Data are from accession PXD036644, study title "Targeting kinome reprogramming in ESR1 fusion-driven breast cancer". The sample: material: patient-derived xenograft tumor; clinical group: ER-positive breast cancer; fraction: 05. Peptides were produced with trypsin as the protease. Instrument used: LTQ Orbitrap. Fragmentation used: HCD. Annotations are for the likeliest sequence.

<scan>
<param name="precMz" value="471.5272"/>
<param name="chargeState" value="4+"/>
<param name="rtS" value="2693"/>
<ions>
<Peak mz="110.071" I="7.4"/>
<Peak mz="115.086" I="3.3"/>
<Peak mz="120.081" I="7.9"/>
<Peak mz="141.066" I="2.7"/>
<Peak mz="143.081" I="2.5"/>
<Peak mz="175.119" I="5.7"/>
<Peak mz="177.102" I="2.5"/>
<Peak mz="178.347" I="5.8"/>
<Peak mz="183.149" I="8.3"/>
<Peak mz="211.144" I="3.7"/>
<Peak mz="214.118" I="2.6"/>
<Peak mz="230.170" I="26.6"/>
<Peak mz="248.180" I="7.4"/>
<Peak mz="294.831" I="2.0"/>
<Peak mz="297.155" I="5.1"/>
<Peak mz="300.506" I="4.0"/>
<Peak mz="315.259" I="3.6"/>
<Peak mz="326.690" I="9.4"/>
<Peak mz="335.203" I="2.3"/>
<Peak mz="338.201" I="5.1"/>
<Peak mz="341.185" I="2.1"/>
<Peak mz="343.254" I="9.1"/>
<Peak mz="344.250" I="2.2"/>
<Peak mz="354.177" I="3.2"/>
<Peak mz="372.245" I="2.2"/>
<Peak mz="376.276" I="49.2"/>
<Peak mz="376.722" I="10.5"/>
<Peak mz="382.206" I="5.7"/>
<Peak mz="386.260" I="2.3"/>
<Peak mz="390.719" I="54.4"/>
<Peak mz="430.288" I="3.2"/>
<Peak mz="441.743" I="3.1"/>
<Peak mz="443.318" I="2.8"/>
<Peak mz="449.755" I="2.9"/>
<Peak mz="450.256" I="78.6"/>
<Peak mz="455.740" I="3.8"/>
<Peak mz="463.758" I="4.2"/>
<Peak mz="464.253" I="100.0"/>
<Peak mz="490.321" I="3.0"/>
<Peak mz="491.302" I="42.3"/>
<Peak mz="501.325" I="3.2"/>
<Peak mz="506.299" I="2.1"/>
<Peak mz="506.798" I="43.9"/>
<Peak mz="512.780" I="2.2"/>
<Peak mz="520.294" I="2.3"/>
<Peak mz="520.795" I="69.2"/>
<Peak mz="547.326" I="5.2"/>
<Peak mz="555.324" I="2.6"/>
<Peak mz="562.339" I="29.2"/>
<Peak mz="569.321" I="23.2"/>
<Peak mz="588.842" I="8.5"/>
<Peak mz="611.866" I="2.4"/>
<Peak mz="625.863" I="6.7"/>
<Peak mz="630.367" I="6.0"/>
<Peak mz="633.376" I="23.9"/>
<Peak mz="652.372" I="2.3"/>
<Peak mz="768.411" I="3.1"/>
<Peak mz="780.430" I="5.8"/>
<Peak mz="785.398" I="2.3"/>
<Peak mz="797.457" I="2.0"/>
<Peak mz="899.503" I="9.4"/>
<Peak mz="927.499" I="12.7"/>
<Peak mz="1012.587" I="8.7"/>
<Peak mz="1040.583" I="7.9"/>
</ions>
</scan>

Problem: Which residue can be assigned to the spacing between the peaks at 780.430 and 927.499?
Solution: Peak-to-peak difference 147.069; matches phenylalanine (F), residue mass 147.068.

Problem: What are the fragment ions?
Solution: y1 376.276; y2 491.302; y3 562.339; y4 633.376; b3 652.372; b3 2+ 326.690; b4 780.430; b4 2+ 390.719; b5 927.499; b5 2+ 464.253; b6 1040.583; b6 2+ 520.795; b7 2+ 569.321; b8 2+ 625.863; b2-NH3 506.299; b4-NH3 2+ 382.206; b5-NH3 2+ 455.740; a5 899.503; a6 1012.587; int(AA-CO) 115.086; int(AA) 143.081; int(IP-CO) 183.149; int(IP) 211.144; Imm-H 110.071; Imm-F 120.081; tag ion 230.170

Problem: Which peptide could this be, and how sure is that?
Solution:
#1 [+229.1629]-RHEQFIPIAADK[+229.1629] (99%)

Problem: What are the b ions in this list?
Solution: b3, b4, b5, b6, b7 and b8.

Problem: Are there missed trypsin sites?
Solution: Yes; the enzyme missed 1, after R1.

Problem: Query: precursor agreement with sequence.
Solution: From the calculated m/z, 471.5280, an error of -1.8 ppm follows.